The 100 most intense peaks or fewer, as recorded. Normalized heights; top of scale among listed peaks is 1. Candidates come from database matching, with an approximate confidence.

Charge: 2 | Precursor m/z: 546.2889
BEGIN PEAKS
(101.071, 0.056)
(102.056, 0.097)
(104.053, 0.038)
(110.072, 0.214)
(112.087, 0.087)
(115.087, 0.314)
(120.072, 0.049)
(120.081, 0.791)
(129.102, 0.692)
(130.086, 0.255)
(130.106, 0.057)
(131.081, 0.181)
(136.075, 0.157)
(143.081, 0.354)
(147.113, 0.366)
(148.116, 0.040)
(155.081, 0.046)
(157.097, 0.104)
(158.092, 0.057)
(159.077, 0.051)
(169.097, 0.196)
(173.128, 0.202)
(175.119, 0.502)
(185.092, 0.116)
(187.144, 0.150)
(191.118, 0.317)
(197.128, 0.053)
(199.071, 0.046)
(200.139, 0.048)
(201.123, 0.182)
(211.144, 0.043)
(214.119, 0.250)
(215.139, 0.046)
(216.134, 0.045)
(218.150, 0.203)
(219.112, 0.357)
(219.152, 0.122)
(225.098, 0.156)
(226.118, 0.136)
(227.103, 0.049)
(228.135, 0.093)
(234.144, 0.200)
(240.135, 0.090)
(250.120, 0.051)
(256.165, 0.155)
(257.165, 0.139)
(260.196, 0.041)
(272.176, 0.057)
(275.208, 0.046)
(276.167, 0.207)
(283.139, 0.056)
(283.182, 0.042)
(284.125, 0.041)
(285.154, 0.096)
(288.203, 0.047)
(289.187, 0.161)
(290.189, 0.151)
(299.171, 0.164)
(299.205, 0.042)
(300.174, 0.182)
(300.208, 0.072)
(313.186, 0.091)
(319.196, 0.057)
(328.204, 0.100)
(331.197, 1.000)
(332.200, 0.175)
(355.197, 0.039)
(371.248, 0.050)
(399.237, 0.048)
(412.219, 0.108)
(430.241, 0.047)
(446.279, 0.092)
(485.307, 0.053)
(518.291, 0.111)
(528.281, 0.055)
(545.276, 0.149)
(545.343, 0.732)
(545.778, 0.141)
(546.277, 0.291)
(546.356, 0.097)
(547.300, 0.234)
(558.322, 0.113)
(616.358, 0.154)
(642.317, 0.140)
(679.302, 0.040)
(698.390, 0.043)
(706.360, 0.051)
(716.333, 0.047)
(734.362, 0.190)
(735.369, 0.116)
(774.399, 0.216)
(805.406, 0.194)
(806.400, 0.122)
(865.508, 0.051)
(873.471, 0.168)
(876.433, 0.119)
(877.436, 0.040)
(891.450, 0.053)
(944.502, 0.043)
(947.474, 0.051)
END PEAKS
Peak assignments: 120.081 immonium F, 129.102 y1-H2O, 147.113 y1, 219.112 b2, 191.118 a2, 130.086 y1-NH3, 774.399 y7, 300.174 b3-H2O, 873.471 y8, 558.322 y5, 412.219 internal-GPEK, 102.056 immonium E, 130.106 y1-H2O M+1, 275.208 y2, 944.502 y9, 284.125 internal-EGP, 148.116 y1 M+1, 355.197 internal-PEK
ID: FAVSEGPEKK, 99%
Calculated mass: 1090.5659 Da | Mass error: -2.4 ppm | Backbone bonds with an ion: 6 of 9 | Protein match: Small ribosomal subunit protein mS46 (rsm28, Q7SG49) | Protein positions: 331-340 | Precursor neutral mass: 1090.563 Da | Order not shown by the fragments: S4-E5, G6-E8

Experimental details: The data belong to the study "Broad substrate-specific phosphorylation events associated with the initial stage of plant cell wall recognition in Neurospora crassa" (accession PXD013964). The sample derives from Neurospora crassa. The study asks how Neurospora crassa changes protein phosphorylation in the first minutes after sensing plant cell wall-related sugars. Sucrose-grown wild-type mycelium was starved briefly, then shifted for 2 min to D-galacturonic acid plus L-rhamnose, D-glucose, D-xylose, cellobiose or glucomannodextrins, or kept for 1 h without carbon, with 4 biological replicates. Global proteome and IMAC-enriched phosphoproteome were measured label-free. Conditions of this sample: strain: FGSC 2489; genotype: wild type; medium: Vogel's salts, pre-grown on 2% sucrose; treatment: glucomannodextrins; dose: 2 mM; time: 2 minute. The sample was digested using trypsin. The instrument used was Q Exactive.